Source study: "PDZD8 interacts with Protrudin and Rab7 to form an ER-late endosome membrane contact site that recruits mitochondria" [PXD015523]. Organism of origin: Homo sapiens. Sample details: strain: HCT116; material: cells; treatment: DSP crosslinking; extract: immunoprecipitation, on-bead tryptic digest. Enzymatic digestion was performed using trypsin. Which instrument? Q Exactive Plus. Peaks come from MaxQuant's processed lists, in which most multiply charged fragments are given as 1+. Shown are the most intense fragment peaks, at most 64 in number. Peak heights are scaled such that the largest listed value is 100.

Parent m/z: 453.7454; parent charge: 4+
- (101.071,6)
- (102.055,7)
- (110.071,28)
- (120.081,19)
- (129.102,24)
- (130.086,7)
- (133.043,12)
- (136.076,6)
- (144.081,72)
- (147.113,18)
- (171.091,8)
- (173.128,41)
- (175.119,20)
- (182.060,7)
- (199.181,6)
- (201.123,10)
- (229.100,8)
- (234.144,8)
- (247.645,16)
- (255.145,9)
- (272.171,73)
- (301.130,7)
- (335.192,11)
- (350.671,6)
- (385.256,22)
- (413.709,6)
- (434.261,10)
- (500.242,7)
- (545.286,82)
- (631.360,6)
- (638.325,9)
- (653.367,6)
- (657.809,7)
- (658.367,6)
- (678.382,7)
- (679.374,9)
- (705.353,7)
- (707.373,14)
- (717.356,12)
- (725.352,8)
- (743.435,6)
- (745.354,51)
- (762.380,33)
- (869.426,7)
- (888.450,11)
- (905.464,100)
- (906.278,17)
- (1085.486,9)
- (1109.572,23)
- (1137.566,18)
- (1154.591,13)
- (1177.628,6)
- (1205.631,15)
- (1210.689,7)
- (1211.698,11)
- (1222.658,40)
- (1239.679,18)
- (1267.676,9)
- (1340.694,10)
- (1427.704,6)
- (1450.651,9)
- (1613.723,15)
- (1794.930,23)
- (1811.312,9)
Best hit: KLHEENKQFLC[Carbamidomethyl]IPR
Reliability: 0.90
Alternative assignments: none close
Explained intensity: 36%; Cleavages seen: 6 of 13; Precursor neutral mass: 1810.952 Da
Fragment assignments:
175.119  y1
272.171  y2
385.256  y3
545.286  y4
658.367  y5
717.356  y11++
1154.591  b9
1267.676  b10
1427.704  b11
255.145  y2-NH3
1137.566  b9-NH3
705.353  b11-H2O++
762.380  b12-NH3++
1239.679  a10
500.242  int. ENKQ
101.071  imm(Q)
102.055  imm(E)
110.071  imm(H)
120.081  imm(F)
133.043  imm(C(cam))